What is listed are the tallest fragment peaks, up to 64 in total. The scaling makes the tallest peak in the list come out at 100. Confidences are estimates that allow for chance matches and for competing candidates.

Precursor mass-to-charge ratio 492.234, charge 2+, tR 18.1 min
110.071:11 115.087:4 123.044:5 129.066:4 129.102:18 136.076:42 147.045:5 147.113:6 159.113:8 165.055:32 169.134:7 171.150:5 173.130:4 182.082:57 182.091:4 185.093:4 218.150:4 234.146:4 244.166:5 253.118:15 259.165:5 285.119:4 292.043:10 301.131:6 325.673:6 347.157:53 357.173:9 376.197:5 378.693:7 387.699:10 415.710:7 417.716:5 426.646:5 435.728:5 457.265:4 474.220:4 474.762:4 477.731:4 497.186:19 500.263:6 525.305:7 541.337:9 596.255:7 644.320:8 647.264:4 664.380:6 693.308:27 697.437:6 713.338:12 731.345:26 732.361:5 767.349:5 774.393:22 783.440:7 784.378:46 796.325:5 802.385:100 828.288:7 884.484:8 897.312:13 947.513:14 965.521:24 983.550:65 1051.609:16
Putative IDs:
* KAHYGSSAY: confident
Modifications: none; Elemental formula: C44H62N12O14; Explained intensity: 41%; Protein match: DNA-directed RNA polymerase I subunit RPA1 (POLR1A, O95602); Position in protein: 751-759; Precursor neutral mass: 982.453 Da
Labelled peaks: 110.071 -> Imm-H; 136.076 -> Imm-Y; 182.082 -> y1; 253.118 -> y2; 357.173 -> b7-H2O++; 500.263 -> b4; 644.320 -> b6; 647.264 -> y6; 713.338 -> b7-H2O; 731.345 -> b7; 774.393 -> a8; 784.378 -> b8-H2O; 802.385 -> b8

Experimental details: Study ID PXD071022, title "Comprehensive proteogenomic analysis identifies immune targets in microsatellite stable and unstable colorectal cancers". The sample derives from Homo sapiens. The sample: material: primary tumor tissue (colon); clinical group: colorectal adenocarcinoma; extract: HLA class I peptides (W6/32 immunoprecipitation). The peptides were analyzed without enzymatic digestion. The mass spectrometer was Orbitrap Ascend.